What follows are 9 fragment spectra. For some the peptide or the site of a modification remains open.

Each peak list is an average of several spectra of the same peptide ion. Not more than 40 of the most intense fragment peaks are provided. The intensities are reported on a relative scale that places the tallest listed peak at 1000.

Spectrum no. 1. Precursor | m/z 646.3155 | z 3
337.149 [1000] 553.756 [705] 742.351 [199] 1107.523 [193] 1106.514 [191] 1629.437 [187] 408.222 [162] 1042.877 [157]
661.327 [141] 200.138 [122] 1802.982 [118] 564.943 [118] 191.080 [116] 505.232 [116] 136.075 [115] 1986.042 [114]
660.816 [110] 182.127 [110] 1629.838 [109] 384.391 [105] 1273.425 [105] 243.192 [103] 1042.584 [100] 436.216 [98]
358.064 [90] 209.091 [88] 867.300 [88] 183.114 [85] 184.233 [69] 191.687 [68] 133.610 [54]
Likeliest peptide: EPQVYTLPPSREEM(ox)TK(ox)
Chance of being right: 0.80
Could also be: EPQVYTLPP(ox)SREEMTK(ox) (confidence 0.10)
Positional isomers that this scan does not fully resolve.
Fragment matches for the first candidate: immonium Y at 136.075 | b2-H2O at 209.091 | b3-H2O at 337.149 | b4-H2O at 436.216 | y8²⁺ at 505.232 | y9²⁺ at 553.756 | y11²⁺ at 660.816 | y11²⁺ 13C at 661.327 | y12²⁺ at 742.351 | y9 at 1106.514 | y9 13C at 1107.523

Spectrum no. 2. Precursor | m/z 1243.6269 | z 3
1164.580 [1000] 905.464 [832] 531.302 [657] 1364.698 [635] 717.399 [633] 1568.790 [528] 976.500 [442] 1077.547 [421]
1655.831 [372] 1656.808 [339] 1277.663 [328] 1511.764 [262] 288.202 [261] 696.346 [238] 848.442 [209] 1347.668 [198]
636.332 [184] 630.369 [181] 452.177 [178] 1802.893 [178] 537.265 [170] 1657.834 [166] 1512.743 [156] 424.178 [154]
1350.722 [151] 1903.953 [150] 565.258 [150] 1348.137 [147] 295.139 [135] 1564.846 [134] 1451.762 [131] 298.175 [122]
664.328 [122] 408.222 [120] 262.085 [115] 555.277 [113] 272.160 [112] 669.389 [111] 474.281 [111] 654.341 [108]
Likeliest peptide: E(fo)SGPALVKPTQTLTLTC(cam)TFSGFSLSTAGMSVGWIR
Chance of being right: 0.99
Molecular formula: C165H262N42O52S2
Monoisotopic mass: 3727.8590 Da
Residues whose order the peaks leave open: E1-L13, T16-T18, F19-S20, I34-R35
Fragment matches: int. TC(cam) at 262.085 | y2 at 288.202 | b5-H2O at 452.177 | y3 at 474.281 | y4 at 531.302 | b6-H2O at 565.258 | y5 at 630.369 | b7-H2O at 664.328 | y6 at 717.399 | y7 at 848.442 | y8 at 905.464 | y9 at 976.500 | y10 at 1077.547 | y11 at 1164.580 | y12 at 1277.663 | y13-NH3 at 1347.668 | b13 at 1350.722 | y13 at 1364.698 | b14 at 1451.762 | y14 at 1511.764 | y14 13C at 1512.743 | b15 at 1564.846 | y15 at 1568.790 | y17 at 1802.893

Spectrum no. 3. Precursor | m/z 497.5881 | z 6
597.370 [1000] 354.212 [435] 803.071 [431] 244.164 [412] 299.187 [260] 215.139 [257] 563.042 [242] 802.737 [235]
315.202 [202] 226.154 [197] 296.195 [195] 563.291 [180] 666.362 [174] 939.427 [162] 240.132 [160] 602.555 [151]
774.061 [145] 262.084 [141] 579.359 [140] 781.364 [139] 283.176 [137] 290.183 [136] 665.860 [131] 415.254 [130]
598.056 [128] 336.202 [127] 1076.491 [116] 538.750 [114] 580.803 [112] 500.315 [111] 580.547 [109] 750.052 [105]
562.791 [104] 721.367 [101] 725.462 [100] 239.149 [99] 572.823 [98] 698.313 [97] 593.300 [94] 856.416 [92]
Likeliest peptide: VTITC(cam)SASSRVGYMHWYQQKPGKAPK
Chance of being right: 0.90
Molecular formula: C132H206N38O37S2
Monoisotopic mass: 2979.4848 Da
Residues whose order the peaks leave open: V1-T4, S6-A7, S8-H15, Y17-Q19, G22-K23, P25-K26
Fragment matches: y2-H2O at 226.154 | y2 at 244.164 | int. KPG at 283.176 | b3-H2O at 296.195 | y6²⁺ at 299.187 | y3 at 315.202 | int. QKP at 354.212 | b4 at 415.254 | y5 at 500.315 | y10²⁺ at 572.823 | y6 at 597.370 | y11²⁺ at 665.860 | y11²⁺ 13C at 666.362 | y7 at 725.462 | y19³⁺ at 750.052 | y21³⁺ at 802.737 | y21³⁺ 13C at 803.071

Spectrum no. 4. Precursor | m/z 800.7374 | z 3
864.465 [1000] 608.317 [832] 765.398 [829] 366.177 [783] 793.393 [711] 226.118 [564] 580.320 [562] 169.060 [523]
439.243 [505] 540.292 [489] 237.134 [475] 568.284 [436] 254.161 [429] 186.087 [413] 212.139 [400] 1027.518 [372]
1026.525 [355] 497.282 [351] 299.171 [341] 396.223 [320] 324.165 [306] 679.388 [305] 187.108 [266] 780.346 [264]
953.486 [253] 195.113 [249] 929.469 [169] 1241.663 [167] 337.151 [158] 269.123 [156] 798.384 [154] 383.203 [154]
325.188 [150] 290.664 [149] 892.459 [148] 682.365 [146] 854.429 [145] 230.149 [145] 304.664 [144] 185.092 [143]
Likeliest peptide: GQPREPQVYTLPPSREEM(cam)TK
Chance of being right: 0.90
Molecular formula: C103H166N30O34S
Monoisotopic mass: 2399.1903 Da
Residues whose order the peaks leave open: G1-Q2, P3-R4, P6-Q7, Y9-K20
Fragment matches: b2-NH3 at 169.060 | b2 at 186.087 | y2-H2O at 230.149 | b6-H2O²⁺ at 324.165 | int. PQV at 325.188 | int. PRE at 383.203 | b4 at 439.243 | a5 at 540.292 | b5 at 568.284 | int. PREPQ at 608.317 | a7 at 765.398 | b7 at 793.393 | a8 at 864.465 | b8 at 892.459

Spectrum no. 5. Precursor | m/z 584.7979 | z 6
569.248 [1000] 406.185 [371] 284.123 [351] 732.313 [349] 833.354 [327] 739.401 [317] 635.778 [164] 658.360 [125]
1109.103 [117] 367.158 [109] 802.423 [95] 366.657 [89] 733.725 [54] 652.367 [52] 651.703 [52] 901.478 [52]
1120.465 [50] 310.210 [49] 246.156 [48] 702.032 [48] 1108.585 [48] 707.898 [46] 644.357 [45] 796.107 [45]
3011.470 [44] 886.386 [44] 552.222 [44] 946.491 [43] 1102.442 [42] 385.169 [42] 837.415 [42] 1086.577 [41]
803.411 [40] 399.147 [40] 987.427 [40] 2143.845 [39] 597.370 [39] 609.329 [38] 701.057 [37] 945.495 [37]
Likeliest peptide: LTISKDTSKNQVVLKVTNMDPADTATYYC(cam)AR
Chance of being right: 0.90
Molecular formula: C150H247N41O51S2
Monoisotopic mass: 3502.7436 Da
Residues whose order the peaks leave open: L1-D6, T7-V13, L14-M19, P21-A22, D23-A25, A30-R31
Fragment matches: y2 at 246.156 | int. DPA at 284.123 | b3-H2O at 310.210 | y5²⁺ at 366.657 | int. PADT at 385.169 | int. DPAD at 399.147 | y3 at 406.185 | y4-NH3 at 552.222 | y4 at 569.248 | y11-H2O²⁺ at 635.778 | b6 at 658.360 | b19³⁺ at 701.057 | b13²⁺ at 707.898 | y5 at 732.313 | b20³⁺ at 739.401 | y6 at 833.354 | y7-H2O at 886.386 | y8-H2O at 987.427 | y9-H2O at 1102.442 | b20²⁺ at 1108.585 | b20²⁺ 13C at 1109.103 | y9 at 1120.465

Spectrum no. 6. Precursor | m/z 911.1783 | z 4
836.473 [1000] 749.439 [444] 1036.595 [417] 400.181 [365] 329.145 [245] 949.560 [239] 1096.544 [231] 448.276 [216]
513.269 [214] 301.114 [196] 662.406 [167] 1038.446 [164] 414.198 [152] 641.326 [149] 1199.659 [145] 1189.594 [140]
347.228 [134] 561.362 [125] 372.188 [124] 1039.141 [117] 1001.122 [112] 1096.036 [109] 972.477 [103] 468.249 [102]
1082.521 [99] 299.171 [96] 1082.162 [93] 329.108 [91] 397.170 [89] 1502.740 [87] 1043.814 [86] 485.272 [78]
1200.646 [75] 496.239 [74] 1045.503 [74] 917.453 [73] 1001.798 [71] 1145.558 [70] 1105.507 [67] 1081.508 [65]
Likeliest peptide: VDNALQSGNSQESVTEQDSKDSTYSLSSTLTLSK, carrying a sodium ion in place of a proton (+21.982 Da) at an undetermined site
Chance of being right: 0.90
Fragment matches: int. NAL at 299.171 | int. DNA at 301.114 | y3 at 347.228 | int. DNAL at 414.198 | y4 at 448.276 | y5 at 561.362 | y6 at 662.406 | y7 at 749.439 | y8 at 836.473 | y9 at 949.560 | y18-NH3²⁺ at 972.477 | y10 at 1036.595 | y19²⁺ at 1045.503 | y20²⁺ at 1096.036 | y20²⁺ 13C at 1096.544 | y21²⁺ at 1145.558 | y11 at 1199.659 | y11 13C at 1200.646 | y14 at 1502.740

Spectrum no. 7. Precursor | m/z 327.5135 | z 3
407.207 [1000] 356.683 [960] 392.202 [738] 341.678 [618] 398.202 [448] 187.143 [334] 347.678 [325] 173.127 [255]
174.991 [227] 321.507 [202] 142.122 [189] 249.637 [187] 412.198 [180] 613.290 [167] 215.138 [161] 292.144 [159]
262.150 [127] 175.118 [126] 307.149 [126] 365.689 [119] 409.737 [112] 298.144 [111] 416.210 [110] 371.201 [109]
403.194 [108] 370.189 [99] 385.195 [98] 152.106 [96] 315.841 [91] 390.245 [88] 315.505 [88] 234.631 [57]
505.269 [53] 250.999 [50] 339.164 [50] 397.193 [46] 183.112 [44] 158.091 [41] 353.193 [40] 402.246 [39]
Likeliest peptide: LTVDK(hex)SR
Chance of being right: 0.90
Molecular formula: C40H73N11O17
Monoisotopic mass: 979.5186 Da
Residues whose order the peaks leave open: L1-T2, V3-K5
Fragment matches: y1-NH3 at 158.091 | y1 at 175.118 | a2 at 187.143 | b2 at 215.138 | y2 at 262.150 | precursor-H2O³⁺ at 321.507

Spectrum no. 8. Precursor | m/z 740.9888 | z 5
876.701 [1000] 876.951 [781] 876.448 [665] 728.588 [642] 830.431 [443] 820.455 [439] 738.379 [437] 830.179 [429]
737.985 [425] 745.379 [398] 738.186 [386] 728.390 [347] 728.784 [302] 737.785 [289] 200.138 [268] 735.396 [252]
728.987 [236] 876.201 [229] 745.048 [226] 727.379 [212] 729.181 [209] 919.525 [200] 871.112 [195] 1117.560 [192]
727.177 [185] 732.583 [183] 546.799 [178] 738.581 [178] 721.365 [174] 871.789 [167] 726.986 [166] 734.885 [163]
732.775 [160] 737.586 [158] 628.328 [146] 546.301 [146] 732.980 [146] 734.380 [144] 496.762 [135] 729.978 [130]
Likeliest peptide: AKGQPREPQVYTLPPSREEM(ox)TKNQVSLTC(cam)LVK
Chance of being right: 0.50
Fragment matches: b2 at 200.138 | b9²⁺ at 496.762 | b10²⁺ at 546.301 | b10²⁺ 13C at 546.799 | b13²⁺ at 734.885 | b13²⁺ 13C at 735.396 | precursor-NH3⁵⁺ at 737.586 | precursor-NH3⁵⁺ 13C at 737.785 | precursor-NH3⁵⁺ 13C2 at 737.985 | precursor-NH3⁵⁺ 13C3 at 738.186 | y19³⁺ at 745.048 | y19³⁺ 13C at 745.379 | y7 at 820.455 | y8 at 919.525

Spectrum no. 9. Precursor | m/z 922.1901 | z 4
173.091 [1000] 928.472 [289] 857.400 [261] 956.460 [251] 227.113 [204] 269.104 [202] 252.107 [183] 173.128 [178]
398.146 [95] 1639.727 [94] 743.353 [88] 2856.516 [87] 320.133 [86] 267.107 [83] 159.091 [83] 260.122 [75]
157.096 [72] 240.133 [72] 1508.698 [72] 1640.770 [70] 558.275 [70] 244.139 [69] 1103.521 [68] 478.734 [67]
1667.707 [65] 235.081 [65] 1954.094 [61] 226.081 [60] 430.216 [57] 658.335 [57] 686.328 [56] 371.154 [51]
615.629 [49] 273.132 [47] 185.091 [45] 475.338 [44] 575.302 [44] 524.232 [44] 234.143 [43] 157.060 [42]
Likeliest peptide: SRWQQGNVFSC(cam)SVMHEALHNHYTQKSLSLSPG
Chance of being right: 0.90
Molecular formula: C159H241N49O49S2
Monoisotopic mass: 3684.7314 Da
Residues whose order the peaks leave open: S1-R2, S10-L29, P31-G32
Fragment matches: int. SP-CO at 157.096 | immonium W at 159.091 | y2 at 173.091 | int. SP at 185.091 | b2-NH3 at 227.113 | b2 at 244.139 | int. HN at 252.107 | y3 at 260.122 | int. HE at 267.107 | int. MH at 269.104 | int. MHE at 398.146 | b3 at 430.216 | b8²⁺ at 478.734 | b4 at 558.275 | a5 at 658.335 | b5 at 686.328 | b6 at 743.353 | b7 at 857.400 | a8 at 928.472 | b8 at 956.460 | b9 at 1103.521

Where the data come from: How were the ions fragmented? By HCD.